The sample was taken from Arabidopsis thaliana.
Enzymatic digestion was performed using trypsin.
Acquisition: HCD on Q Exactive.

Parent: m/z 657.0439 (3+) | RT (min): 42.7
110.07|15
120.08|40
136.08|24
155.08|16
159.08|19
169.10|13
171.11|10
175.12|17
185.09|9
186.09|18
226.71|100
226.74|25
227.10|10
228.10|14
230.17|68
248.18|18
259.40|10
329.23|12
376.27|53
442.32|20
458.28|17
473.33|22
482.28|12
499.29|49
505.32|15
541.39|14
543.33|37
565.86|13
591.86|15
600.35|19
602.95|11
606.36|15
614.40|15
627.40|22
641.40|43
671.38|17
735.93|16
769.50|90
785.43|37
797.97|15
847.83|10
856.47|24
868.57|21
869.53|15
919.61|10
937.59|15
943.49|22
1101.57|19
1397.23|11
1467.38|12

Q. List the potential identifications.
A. [TMT6plex]-VLVDIVSASANATPGLGR [0.99]

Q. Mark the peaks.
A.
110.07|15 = ?
120.08|40 = ?
136.08|24 = ?
155.08|16 = ?
159.08|19 = ?
169.10|13 = ?
171.11|10 = ?
175.12|17 = y1+
185.09|9 = ?
186.09|18 = ?
226.71|100 = ?
226.74|25 = ?
227.10|10 = ?
228.10|14 = ?
230.17|68 = tag ion
248.18|18 = ?
259.40|10 = ?
329.23|12 = b1+
376.27|53 = ?
442.32|20 = b2+
458.28|17 = ?
473.33|22 = ?
482.28|12 = y5-NH3+
499.29|49 = y5+
505.32|15 = ?
541.39|14 = b3+
543.33|37 = ?
565.86|13 = ?
591.86|15 = ?
600.35|19 = y6+
602.95|11 = ?
606.36|15 = ?
614.40|15 = ?
627.40|22 = ?
641.40|43 = ?
671.38|17 = y7+
735.93|16 = ?
769.50|90 = b5+
785.43|37 = y8+
797.97|15 = ?
847.83|10 = ?
856.47|24 = y9+
868.57|21 = b6+
869.53|15 = ?
919.61|10 = ?
937.59|15 = b7-H2O+
943.49|22 = y10+
1101.57|19 = y12+
1397.23|11 = ?
1467.38|12 = ?

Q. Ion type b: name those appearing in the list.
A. b1, b2, b3, b5 and b6.

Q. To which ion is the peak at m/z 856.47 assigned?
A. The ion observed at m/z 856.47 is y9+. It represents the last 9 residues (ANATPGLGR), charge 1+.

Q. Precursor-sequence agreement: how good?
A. The calculated value is m/z 657.0475, and the resulting error is -5.5 ppm.

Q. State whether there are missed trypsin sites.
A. Count: 0.